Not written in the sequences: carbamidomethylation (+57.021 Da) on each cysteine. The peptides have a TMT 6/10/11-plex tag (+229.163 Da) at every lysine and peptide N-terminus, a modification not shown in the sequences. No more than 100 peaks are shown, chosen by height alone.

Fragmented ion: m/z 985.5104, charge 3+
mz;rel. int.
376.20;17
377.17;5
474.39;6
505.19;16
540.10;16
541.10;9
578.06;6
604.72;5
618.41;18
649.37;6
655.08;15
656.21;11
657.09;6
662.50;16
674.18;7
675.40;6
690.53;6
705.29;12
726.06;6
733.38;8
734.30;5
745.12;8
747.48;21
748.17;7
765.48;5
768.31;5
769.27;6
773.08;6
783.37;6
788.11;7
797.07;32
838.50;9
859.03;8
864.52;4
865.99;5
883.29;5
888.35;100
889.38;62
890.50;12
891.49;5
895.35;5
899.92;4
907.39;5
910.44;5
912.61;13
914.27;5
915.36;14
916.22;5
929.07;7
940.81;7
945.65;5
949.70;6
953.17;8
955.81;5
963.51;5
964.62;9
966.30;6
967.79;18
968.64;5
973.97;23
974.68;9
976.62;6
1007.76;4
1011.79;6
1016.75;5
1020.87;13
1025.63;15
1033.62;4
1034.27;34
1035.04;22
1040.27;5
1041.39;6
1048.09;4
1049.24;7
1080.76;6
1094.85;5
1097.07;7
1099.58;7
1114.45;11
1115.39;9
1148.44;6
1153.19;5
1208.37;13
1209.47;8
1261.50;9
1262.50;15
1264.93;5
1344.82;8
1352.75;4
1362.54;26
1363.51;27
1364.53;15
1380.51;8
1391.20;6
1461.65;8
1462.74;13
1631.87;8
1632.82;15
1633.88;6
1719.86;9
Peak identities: y4 = 540.10; y5 +D = 655.08; y6 +I = 768.31; y7 +F = 915.36; y9 +QA = 1114.45; y10 +F = 1261.50; y11 +T = 1362.54; y12 +V = 1461.65; y18^2 = 1034.27; b4 = 674.18; b6 +VD = 888.35; b8 +PN = 1099.58; b10^2 +HS = 662.50; b11 +G = 1380.51; b12^2 +L = 747.48; b13^2 +V = 797.07; b17^2 = 1020.87; b20^2 +FID = 1208.37; b11-NH3 = 1363.51; b14-H2O^2 = 838.50; b6 iso1 = 889.38; y7 iso1 = 916.22; y9 iso1 = 1115.39; b11-NH3 iso1 = 1364.53
Top hit: IMSLVDPNHSGLVTFQAFIDFMSR
Est. probability: 99%
PTMs: only the fixed ones
Chemical formula: C131[13C]4H209N32[15N]O37S2
Backbone bonds with an ion: 13 of 23
Source protein: Alpha-actinin-4 (ACTN4, O43707)
Location: 814-837
Order not shown by the fragments: I1-L4, V5-D6, P7-N8, H9-S10, Q16-A17, F21-R24

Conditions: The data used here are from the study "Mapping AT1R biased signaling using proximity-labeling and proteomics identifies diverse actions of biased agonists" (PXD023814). The sample was sourced from Homo sapiens. The sample: material: cells (streptavidin-enriched proximity-labeled proteins); genotype: doxycycline-inducible AT1R-APEX overexpression; extract: biotin-streptavidin enrichment; method: TMT multiplexed labeling, Orbitrap. Proteins were cut into peptides with trypsin. Fragmentation was done with CID. Fragment tolerance: 0.5 m/z.